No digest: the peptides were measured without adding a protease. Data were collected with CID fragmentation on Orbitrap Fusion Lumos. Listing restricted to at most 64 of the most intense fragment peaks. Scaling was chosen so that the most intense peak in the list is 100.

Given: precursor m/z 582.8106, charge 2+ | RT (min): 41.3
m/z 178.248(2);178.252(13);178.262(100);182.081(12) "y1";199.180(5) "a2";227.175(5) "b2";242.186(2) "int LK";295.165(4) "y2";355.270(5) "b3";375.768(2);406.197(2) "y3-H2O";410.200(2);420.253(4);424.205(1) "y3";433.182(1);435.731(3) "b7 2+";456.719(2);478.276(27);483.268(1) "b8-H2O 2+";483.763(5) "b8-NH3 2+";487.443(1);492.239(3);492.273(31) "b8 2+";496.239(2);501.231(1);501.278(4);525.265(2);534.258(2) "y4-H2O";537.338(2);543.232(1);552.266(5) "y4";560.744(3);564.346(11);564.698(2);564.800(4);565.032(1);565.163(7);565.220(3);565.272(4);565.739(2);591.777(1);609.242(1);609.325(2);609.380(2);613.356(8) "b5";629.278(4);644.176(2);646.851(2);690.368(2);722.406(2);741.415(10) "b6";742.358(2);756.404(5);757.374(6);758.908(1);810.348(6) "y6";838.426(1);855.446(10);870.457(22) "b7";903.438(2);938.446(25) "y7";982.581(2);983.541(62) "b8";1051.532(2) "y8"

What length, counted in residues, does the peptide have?
It has 9 residues.

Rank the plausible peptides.
1. ILKEEQELY - 0.99